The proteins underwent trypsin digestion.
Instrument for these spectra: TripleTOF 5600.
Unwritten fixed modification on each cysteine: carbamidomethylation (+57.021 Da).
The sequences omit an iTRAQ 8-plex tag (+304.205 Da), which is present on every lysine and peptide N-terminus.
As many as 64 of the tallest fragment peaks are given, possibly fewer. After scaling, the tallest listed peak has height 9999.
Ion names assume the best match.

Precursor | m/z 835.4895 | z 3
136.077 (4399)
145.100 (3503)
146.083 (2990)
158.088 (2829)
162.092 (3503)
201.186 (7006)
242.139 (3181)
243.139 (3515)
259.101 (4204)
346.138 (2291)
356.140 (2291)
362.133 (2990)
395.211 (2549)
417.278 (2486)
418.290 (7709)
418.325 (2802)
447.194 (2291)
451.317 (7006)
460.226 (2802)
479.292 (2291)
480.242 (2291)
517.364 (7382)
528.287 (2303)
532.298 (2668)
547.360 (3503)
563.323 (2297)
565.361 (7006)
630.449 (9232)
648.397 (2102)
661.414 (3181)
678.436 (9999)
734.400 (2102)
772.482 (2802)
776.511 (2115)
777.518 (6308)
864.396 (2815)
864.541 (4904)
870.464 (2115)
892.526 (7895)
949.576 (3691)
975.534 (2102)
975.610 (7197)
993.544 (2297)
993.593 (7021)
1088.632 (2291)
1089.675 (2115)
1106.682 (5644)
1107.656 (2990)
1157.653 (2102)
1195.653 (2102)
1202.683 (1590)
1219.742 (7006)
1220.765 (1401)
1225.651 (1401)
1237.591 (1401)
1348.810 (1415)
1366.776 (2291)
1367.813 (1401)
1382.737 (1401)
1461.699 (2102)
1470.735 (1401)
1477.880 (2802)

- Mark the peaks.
  451.32	y1 +K
565.36	y2 +N
678.44	y3 +L
864.54	y5 +SV
418.29	b1 +I
517.36	b2 +V
630.45	b3 +L
777.52	b4 +F
993.59	b6 +DT
1106.68	b7 +L
1219.74	b8 +L
1348.81	b9 +E
661.41	y3-NH3
136.08	imm Y

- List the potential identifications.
  IVLFDTLLEEYSVLNK
Posterior probability: 99%
Close rivals: none close